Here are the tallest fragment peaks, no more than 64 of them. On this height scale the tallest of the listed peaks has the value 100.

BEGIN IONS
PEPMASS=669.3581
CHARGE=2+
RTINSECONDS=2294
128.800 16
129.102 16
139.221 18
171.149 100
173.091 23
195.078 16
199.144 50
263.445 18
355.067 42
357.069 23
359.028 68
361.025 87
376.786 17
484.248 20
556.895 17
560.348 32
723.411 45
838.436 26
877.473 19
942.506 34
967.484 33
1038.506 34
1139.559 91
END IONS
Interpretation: VVTAEDYAVSKR
How sure: 0.99
Modifications: none | Elemental formula: C58H96N16O20 | Precursor error: +2.2 ppm | Matched intensity: 54% | Bonds covered: 6 of 11 | From protein: Phosphoglucomutase (BATR1942_02255, A0ABN3Z9K5) | Stretches of unproven order: A8-R12
Ions assigned: 171.149 a2, 173.091 int. TA, 199.144 b2, 484.248 y8(2+), 560.348 y5, 723.411 y6, 838.436 y7, 967.484 y8, 1038.506 y9, 1139.559 y10

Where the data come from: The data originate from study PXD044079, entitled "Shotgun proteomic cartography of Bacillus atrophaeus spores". Organism: Bacillus atrophaeus ATCC 9372. Proteins were digested with trypsin. Instrument = Q Exactive HF.